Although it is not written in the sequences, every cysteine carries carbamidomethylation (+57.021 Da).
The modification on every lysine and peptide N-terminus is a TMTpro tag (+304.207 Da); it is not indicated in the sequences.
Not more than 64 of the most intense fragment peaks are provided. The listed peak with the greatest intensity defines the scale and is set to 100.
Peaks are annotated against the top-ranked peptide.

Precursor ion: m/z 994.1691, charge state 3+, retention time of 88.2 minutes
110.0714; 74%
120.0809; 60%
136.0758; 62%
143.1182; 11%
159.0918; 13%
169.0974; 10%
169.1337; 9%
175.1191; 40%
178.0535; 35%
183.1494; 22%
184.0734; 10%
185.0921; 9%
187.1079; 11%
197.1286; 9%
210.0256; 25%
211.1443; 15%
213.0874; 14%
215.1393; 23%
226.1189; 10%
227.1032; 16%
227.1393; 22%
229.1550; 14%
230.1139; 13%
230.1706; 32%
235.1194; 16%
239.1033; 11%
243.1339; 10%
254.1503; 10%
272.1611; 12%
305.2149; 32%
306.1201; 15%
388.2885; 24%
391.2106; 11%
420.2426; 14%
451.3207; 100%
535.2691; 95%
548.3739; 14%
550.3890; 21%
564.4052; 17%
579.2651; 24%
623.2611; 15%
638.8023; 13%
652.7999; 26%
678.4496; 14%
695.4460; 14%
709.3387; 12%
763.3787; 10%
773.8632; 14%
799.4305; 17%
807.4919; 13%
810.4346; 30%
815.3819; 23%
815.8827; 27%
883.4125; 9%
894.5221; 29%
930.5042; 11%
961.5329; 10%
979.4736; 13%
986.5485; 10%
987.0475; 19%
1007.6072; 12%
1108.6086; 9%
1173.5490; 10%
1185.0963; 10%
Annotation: y1 +K at 451.3207 | y2 +V at 550.3890 | y3 +Q at 678.4496 | y4 +E at 807.4919 | y5 +S at 894.5221 | y6 +L at 1007.6072 | b1 +N(+0.98) at 420.2426 | b2 +D at 535.2691 | b7²⁺ at 579.2651 | b8²⁺ +F at 652.7999 | b9²⁺ +I at 709.3387 | b10²⁺ +E at 773.8632 | b11-H2O²⁺ at 815.3819 | int(DP-CO) at 185.0921 | int(DP) at 213.0874 | int(IE-CO) at 215.1393 | int(PH) at 235.1194 | int(IE) at 243.1339 | int(PHLCD) at 623.2611 | imm H at 110.0714 | imm F at 120.0809 | imm Y at 136.0758 | tag ion at 305.2149 | b11-H2O²⁺ M+1 at 815.8827
Best candidate: N(+0.98)DPHLCDFIETYYLSEQVK [99%]
Modified residues: deamidation on N1
Mass error: +1.1 ppm
Intensity explained: 55%
Bonds covered: 12 of 18
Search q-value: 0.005
From protein: Ferritin heavy chain (Fth1, P09528)
Taxon: Mus musculus
Neutral mass: 2979.485 Da

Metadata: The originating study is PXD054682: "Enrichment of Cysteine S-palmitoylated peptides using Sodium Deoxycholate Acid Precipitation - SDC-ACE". Species in the dataset: Acyrthosiphon pisum and Mus musculus. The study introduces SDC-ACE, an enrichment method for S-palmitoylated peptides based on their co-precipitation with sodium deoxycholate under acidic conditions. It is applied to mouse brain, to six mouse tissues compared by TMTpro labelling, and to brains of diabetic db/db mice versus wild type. Sample details: material: tissue membrane protein fraction (pooled TMT mix of six tissues); tmt channels: kidney, heart, brain, liver, brown adipose tissue, white adipose tissue (2 replicates each), tissue mixture; extract: SDC-ACE enriched de-palmitoylated peptides; method: TMTpro labelling, high pH RP fractionation, Orbitrap Exploris 480, HCD; fraction: high pH fraction 04. Digestion was done with trypsin. Fragmented using HCD.